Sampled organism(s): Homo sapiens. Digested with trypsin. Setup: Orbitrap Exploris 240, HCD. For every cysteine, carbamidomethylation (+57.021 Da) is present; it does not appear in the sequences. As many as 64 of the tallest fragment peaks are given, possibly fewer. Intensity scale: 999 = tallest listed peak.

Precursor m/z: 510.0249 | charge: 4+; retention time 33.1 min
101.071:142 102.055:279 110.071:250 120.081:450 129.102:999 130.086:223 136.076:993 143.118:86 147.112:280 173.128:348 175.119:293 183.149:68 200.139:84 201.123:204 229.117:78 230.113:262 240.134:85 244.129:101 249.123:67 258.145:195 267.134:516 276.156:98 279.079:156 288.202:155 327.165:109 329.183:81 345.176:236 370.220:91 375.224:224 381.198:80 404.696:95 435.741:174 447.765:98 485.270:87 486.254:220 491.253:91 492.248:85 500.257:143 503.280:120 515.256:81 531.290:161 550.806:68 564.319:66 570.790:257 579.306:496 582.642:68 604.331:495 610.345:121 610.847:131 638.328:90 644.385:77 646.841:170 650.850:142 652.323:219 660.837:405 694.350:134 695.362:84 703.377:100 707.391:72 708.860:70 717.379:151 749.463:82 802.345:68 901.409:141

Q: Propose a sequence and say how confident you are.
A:
* KKVENTRWDYLTQVEK, probability 0.99

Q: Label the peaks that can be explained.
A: 147.112 -> y1; 276.156 -> y2; 375.224 -> y3; 503.280 -> y4; 604.331 -> y5; 129.102 -> b2²⁺; 579.306 -> b9²⁺; 660.837 -> b10²⁺; 717.379 -> b11²⁺; 130.086 -> y1-NH3; 258.145 -> y2-H2O; 485.270 -> y4-H2O; 486.254 -> y4-NH3; 570.790 -> b9-NH3²⁺; 652.323 -> b10-NH3²⁺; 708.860 -> b11-NH3²⁺; 201.123 -> internal VE-CO; 229.117 -> internal VE; 230.113 -> internal TQ; 329.183 -> internal TQV; 101.071 -> imm. Q; 102.055 -> imm. E; 136.076 -> imm. Y

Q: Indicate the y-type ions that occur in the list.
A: y1, y2, y3, y4 and y5.

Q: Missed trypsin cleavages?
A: 3 (after K1, K2 and R7).